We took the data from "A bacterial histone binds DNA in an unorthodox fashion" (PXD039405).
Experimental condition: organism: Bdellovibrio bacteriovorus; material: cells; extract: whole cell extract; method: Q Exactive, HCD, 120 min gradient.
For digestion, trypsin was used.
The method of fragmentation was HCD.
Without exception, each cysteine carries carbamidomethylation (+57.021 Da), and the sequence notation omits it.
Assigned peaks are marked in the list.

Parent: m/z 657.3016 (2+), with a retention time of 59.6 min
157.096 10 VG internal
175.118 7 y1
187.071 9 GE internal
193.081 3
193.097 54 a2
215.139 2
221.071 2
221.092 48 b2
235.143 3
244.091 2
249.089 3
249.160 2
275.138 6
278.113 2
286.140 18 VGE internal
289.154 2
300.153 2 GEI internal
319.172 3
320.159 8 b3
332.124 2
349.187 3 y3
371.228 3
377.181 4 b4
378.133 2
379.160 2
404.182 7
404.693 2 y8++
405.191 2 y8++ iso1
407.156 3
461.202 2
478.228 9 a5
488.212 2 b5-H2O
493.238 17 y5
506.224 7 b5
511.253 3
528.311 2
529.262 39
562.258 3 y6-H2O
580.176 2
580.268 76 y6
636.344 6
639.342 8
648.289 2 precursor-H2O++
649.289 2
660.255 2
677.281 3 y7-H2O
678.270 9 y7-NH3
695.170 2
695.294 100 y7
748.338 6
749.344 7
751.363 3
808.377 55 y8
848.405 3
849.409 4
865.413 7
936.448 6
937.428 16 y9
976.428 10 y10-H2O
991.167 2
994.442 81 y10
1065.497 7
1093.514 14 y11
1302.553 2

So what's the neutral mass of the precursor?
It comes to 1312.589 Da, via (m/z − 1.00728) × 2.

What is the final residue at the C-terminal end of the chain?
R (arginine).

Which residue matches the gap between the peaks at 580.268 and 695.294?
They sit 115.026 apart, and that matches asparagine (N) with deamidation (residue mass 115.027).

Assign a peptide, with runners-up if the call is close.
GYVGEIN[Deamidated]SGSSSR
Certainty: 99%
Other candidates: n/a

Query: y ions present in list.
y1, y3, y5, y6, y7, y8, y9, y10 and y11.

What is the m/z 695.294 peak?
That peak, m/z 695.294, is y7: the last 7 residues (NSGSSSR), charge 1+.

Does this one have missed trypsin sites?
Missed sites: 0.